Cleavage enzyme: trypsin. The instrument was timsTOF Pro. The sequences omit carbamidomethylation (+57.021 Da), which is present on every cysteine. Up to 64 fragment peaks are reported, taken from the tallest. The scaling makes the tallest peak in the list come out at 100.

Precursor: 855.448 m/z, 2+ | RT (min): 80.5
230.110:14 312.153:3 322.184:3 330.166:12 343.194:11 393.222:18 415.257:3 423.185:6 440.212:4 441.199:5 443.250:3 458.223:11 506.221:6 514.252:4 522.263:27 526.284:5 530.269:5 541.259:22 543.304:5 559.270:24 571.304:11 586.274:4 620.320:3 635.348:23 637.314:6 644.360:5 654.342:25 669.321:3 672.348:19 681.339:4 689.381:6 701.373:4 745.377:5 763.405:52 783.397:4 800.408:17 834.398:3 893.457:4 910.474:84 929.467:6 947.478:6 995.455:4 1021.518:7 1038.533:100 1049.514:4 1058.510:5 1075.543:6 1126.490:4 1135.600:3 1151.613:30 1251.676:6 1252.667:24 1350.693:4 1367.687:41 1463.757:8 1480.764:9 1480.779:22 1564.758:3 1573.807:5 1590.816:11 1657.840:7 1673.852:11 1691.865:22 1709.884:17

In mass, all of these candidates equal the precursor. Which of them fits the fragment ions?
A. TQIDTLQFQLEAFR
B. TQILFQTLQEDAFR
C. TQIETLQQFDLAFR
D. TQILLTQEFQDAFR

Candidate A, TQIDTLQFQLEAFR.

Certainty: 99%
Annotation: 1038.533 = y8, 910.474 = y7, 763.405 = y6, 1367.687 = y11, 1151.613 = y9, 522.263 = y4, 654.342 = b6-H2O, 559.270 = b5, 1252.667 = y10, 635.348 = y5, 1480.779 = y12, 541.259 = b5-H2O, 672.348 = b6, 393.222 = y3, 1709.884 = prec, 800.408 = b7, 230.110 = b2, 330.166 = int IDT, 458.223 = b4, 343.194 = b3, 1590.816 = y13-H2O, 1463.757 = y12-NH3, 1021.518 = y8-NH3, 1075.543 = b9, 929.467 = b8-H2O, 947.478 = b8, 441.199 = b4-NH3, 644.360 = a6, 1058.510 = b9-NH3, 440.212 = b4-H2O, 893.457 = y7-NH3, 443.250 = int IDTL, 322.184 = y2, 312.153 = int IDT-H2O